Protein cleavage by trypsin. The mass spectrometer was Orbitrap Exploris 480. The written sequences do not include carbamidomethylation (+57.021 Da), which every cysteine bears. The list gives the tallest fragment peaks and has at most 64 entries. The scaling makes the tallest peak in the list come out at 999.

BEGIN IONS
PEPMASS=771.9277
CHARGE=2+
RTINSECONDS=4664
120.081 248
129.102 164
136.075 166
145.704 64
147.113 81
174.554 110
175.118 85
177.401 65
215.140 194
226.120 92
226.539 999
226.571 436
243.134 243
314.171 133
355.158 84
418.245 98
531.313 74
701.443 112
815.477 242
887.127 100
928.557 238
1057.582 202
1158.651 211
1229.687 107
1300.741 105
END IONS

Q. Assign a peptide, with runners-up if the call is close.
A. LEAATELNGLISGVR (near certain)

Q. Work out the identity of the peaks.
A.
b2 243.134
y8 815.477
y9 928.557
y11 1158.651
a2 215.140
b3 314.171
y7 701.443
y12 1229.687
y13 1300.741
y4 418.245
y1 175.118

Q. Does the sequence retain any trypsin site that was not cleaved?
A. No missed cleavages.

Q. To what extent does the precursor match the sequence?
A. theoretical_mz=771.9279; error=-0.3 ppm.

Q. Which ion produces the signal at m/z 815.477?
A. m/z 815.477 is identified as y8, representing the last 8 residues (NGLISGVR), charge 1+.

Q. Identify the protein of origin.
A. Aldehyde dehydrogenase (FOMPIDRAFT_1031971, S8FG50, Fomitopsis schrenkii), residues 70 to 84.